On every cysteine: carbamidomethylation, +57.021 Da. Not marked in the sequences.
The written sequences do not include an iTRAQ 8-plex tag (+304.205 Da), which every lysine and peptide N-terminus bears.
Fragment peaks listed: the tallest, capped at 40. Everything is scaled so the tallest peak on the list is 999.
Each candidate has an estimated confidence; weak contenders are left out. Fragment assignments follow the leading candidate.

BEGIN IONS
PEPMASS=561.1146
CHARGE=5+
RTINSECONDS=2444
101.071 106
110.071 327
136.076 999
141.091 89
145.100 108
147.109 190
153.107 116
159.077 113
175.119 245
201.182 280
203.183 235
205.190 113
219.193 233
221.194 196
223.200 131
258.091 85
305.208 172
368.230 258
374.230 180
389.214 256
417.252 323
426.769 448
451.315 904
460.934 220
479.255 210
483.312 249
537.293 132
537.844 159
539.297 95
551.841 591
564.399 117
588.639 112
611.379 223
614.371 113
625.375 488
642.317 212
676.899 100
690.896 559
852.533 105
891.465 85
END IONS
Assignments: y1 451.315 | y2 564.399 | b2 852.533 | b2 2+ 426.769 | b3 2+ 483.312 | b4 2+ 551.841 | b4 3+ 368.230 | b5 2+ 625.375 | b5 3+ 417.252 | b6 2+ 690.896 | b6 3+ 460.934 | b10 2+ 891.465 | internal TG 159.077 | internal PC 258.091 | imm H 110.071 | cleaved tag 305.208
Proposed peptides:
* KDIHFMPCSGLTGANLK	very strong
Molecular formula: C103[13C]21H205N32[15N]3O33S2
Calculated mass: 2800.5496 Da
Precursor error: -4.6 ppm
Intensity explained: 51%
Bond coverage: 8 of 16
Measured neutral mass: 2800.537 Da
Residues the ladder does not order: K1-D2, P7-G10, L11-N15

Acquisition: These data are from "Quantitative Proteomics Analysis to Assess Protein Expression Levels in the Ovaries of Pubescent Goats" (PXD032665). The biological source of the sample is Capra hircus. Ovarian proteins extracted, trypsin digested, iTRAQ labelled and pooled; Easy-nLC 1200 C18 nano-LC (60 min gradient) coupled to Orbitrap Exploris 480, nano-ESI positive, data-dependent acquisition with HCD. Sample conditions: strain: Anhui white goat; material: ovary; itraq mix: prepubertal and pubertal ovaries. Enzyme used for proteolysis: trypsin.